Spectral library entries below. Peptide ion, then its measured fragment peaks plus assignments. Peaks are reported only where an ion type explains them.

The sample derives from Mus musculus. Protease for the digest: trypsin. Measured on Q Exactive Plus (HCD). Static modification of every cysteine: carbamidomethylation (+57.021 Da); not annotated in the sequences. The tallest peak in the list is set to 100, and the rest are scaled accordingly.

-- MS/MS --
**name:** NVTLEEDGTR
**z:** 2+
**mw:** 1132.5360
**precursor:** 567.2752
#mass	Relative	ion
84.045	9.6	imm E-H2O
86.097	33.7	imm L/I
88.040	8.2	imm D
102.055	7.7	imm E
159.076	7.7	int(GT)
175.119	14.5	y1
186.123	100.0	a2
214.118	28.9	b2
297.156	13.8	b3-H2O
315.166	10.1	b3
333.188	29.0	y3
448.215	8.3	y4
577.256	11.3	y5
706.298	29.1	y6
819.386	29.8	y7
920.429	72.3	y8
Assignment confidence: near certain, 99%

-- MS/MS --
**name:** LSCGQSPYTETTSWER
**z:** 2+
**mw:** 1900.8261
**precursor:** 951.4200
#mass	Relative	ion
133.043	7.5	imm C(cam)
136.076	5.6	imm Y
175.119	20.3	y1
201.122	5.5	b2
343.142	20.3	b3-H2O
346.118	11.9	int(CGQ)
433.151	10.4	int(SCGQ)
577.271	5.7	y4
779.364	10.9	y6
908.407	9.5	y7
1009.456	6.7	y8
1269.574	100.0	y10
1356.609	44.7	y11
1541.693	10.8	y13
Assignment confidence: near certain, 99%

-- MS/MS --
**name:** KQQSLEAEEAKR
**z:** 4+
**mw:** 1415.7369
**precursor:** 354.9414
#mass	Relative	ion
102.056	79.1	imm E
120.081	20.3	b2-H2O^2
173.092	44.8	int(EA-CO)
175.119	100.0	y1
183.077	23.7	int(EA-H2O)
200.140	14.4	int(AK)
201.088	22.6	int(EA)
240.134	14.7	b2-NH3
257.161	12.3	b2
303.214	25.1	y2
307.666	22.6	y5-H2O^2
352.193	20.8	y6^2
374.252	60.5	y3
385.219	15.1	b3
407.707	58.7	y7-H2O^2
454.242	33.1	b4-H2O
472.252	43.7	b4
503.294	64.8	y4
632.338	44.8	y5
703.375	23.4	y6
Assignment confidence: near certain, 99%